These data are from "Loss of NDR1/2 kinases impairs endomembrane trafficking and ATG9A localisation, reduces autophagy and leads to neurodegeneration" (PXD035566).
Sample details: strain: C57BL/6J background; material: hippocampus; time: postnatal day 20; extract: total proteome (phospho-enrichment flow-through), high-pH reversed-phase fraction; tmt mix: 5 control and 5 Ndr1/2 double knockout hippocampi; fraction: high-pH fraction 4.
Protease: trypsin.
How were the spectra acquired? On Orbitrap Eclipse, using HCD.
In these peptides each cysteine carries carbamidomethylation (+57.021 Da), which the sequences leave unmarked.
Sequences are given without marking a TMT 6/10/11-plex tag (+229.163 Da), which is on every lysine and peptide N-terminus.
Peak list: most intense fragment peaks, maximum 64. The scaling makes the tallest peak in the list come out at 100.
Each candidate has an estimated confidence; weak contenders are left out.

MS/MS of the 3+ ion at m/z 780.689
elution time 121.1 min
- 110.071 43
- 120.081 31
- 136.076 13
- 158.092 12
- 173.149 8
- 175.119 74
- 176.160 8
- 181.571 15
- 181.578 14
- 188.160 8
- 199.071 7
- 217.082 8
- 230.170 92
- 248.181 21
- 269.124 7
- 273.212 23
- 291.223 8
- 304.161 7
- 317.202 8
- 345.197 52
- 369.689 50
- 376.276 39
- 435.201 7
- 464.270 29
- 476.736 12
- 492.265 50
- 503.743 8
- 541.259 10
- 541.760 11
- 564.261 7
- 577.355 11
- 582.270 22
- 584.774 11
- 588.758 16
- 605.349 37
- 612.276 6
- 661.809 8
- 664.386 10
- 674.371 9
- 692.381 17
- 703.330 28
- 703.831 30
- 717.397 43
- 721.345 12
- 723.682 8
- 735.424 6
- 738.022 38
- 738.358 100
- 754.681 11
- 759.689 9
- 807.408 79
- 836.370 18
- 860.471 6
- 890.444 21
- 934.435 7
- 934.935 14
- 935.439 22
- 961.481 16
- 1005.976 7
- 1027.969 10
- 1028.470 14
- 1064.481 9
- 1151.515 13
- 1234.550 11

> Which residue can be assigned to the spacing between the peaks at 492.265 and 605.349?
The separation is 113.084, consistent with leucine or isoleucine (L/I) at residue mass 113.084.

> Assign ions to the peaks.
[(175.12, "y1"), (304.16, "y2"), (435.20, "y3"), (582.27, "y4"), (369.69, "y5(2+)"), (476.74, "y7(2+)"), (541.26, "y8(2+)"), (584.77, "y9(2+)"), (345.20, "b1"), (492.27, "b2"), (605.35, "b3"), (692.38, "b4"), (807.41, "b5"), (158.09, "y1-NH3"), (564.26, "y4-H2O"), (721.35, "y5-NH3"), (836.37, "y6-NH3"), (935.44, "y7-NH3"), (1064.48, "y8-NH3"), (1151.52, "y9-NH3"), (674.37, "b4-H2O"), (890.44, "b6-CH4SO"), (961.48, "b7-CH4SO"), (317.20, "a1"), (464.27, "a2"), (577.36, "a3"), (664.39, "a4"), (199.07, "internal-SE-H2O"), (217.08, "internal-SE"), (120.08, "imm. F"), (230.17, "tag ion"), (541.76, "y8(2+)+i")]

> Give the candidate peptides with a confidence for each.
DFLSDM(+15.99)AM(+15.99)SEVDRFMER (confidence 99%)